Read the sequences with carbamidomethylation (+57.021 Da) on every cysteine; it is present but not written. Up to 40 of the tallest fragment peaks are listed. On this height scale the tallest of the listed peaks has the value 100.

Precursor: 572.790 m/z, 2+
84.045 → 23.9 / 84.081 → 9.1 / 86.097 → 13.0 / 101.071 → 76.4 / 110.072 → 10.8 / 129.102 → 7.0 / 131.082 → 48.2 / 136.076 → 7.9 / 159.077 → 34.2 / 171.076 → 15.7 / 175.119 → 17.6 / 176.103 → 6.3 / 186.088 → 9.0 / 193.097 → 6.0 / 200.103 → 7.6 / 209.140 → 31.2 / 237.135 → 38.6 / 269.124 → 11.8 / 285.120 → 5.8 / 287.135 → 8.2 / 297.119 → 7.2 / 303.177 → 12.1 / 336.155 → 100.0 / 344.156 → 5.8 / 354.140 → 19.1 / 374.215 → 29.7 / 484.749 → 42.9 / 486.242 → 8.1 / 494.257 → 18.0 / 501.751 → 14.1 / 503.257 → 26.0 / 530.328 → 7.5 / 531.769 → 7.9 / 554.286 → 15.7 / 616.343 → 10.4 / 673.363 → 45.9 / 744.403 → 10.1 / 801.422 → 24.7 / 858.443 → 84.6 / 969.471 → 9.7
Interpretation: SAQGGAGLEAGAR, 99%
Mods: none
Molecular formula: C45H77N17O18
Calculated monoisotopic mass: 1143.5632 Da
Intensity explained: 62%
Cleavages seen: 10 of 12
Termini: one end was not made by the enzyme
Residues whose order the peaks leave open: S1-A2, G11-A12
Fragment matches: 84.045: immonium E-H2O, 86.097: immonium L/I, 101.071: immonium Q, 131.082: a2, 159.077: b2, 175.119: y1, 186.088: int(QG), 200.103: int(AQ), 269.124: b3-H2O, 287.135: b3, 303.177: y3, 344.156: b4, 374.215: y4, 484.749: y11-H2O++, 503.257: y5, 616.343: y6, 673.363: y7, 744.403: y8, 801.422: y9, 858.443: y10, 969.471: y11-NH3

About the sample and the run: Digest: trypsin. Acquisition details: instrument Q Exactive, fragmentation HCD.